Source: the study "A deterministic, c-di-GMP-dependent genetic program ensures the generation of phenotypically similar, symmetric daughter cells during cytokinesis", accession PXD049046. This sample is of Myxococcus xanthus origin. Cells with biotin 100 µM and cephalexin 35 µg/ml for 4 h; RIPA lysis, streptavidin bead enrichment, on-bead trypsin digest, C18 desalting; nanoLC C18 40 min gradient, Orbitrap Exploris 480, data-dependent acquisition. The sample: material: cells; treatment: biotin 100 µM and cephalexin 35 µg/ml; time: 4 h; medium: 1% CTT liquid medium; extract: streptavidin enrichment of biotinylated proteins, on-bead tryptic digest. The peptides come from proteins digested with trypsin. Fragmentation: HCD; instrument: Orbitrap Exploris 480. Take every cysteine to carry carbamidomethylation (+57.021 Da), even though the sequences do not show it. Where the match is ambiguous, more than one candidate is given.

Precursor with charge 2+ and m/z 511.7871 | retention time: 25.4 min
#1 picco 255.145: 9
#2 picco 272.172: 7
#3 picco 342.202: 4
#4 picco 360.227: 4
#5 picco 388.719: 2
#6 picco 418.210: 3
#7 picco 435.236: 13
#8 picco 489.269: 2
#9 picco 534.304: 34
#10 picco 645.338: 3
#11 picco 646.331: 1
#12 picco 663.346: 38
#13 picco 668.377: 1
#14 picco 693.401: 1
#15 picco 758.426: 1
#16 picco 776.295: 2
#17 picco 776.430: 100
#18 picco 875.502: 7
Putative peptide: FVLEVYPR [99%]
Modifications: none
Molecular formula: C50H75N11O12
Calculated mass: 1021.5597 Da
Bonds covered: 6 of 7
Residues the ladder does not order: P7-R8
Fragment ions:
ion	m/z
y2 +PR	272.17
y3 +Y	435.24
y4 +V	534.30
y5 +E	663.35
y6 +L	776.43
y6^2	388.72
y7 +V	875.50
b3 +FVL	360.23
b4 +E	489.27
y2-NH3	255.15
y3-NH3	418.21
y5-H2O	645.34
y6-H2O	758.43
int VLE	342.20